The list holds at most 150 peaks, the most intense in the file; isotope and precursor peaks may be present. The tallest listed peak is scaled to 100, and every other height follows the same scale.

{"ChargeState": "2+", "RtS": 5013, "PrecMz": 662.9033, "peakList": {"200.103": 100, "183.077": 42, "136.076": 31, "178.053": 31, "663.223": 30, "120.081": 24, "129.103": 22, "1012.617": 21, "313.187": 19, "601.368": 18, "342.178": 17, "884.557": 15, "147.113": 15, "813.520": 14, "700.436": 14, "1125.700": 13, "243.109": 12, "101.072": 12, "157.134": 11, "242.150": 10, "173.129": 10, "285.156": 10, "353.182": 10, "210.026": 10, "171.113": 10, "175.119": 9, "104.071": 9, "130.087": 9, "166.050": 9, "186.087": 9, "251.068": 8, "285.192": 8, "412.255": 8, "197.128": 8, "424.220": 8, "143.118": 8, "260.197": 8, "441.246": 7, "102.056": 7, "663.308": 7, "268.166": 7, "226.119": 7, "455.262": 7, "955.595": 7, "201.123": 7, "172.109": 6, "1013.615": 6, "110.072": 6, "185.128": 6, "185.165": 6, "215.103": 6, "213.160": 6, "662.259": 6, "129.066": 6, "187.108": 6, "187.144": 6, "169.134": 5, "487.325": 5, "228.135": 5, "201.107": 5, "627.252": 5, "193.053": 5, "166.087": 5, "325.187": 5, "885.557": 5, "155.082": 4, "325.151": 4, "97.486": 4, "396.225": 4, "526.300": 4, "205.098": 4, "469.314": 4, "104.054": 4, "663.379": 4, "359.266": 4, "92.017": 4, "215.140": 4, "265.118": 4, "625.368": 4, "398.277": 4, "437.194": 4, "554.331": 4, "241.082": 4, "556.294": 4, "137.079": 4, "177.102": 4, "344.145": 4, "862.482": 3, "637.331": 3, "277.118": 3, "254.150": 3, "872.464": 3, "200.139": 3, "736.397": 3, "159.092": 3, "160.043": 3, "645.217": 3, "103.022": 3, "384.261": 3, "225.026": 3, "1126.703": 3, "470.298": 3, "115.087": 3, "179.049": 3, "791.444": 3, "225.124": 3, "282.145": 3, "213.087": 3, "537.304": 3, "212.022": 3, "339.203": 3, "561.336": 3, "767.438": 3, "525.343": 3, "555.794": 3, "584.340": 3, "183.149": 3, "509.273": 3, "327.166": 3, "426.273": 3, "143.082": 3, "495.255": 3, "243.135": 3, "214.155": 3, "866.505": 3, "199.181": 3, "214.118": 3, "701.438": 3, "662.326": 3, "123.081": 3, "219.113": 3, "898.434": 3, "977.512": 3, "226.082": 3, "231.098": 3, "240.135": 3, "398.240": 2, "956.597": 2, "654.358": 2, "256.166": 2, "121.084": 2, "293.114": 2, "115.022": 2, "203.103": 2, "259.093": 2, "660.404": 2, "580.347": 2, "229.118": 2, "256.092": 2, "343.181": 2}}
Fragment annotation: 101.072 = imm. Q, 129.103 = y1-H2O, 130.087 = y1-NH3, 147.113 = y1, 172.109 = a2, 183.077 = b2-NH3, 200.103 = b2, 201.107 = b2 iso1, 242.150 = int(LGA), 256.166 = int(AAL), 260.197 = y2, 285.192 = a3, 313.187 = b3, 342.178 = int(VNQ), 343.181 = int(VNQ) iso1, 353.182 = b4-NH3, 359.266 = y3, 398.240 = int(ALVN), 424.220 = b5-NH3, 441.246 = b5, 455.262 = int(LVNQ), 469.314 = y4-H2O, 470.298 = y4-NH3, 487.325 = y4, 495.255 = b6-NH3, 584.340 = y5-NH3, 601.368 = y5, 625.368 = b7, 700.436 = y6, 701.438 = y6 iso1, 813.520 = y7, 884.557 = y8, 885.557 = y8 iso1, 955.595 = y9, 956.597 = y9 iso1, 1012.617 = y10, 1013.615 = y10 iso1, 1125.700 = y11, 1126.703 = y11 iso1
Sequence: AQLGAALVNQVIK - 99%
Modified residues: none; Monoisotopic mass: 1323.7874 Da; Explained intensity: 44%; Backbone bonds with an ion: 11 of 12; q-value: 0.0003; Precursor neutral mass: 1323.792 Da

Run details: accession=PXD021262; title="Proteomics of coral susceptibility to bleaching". Protease: trypsin. Mass spectrometer: Q Exactive. Fragmentation method: HCD.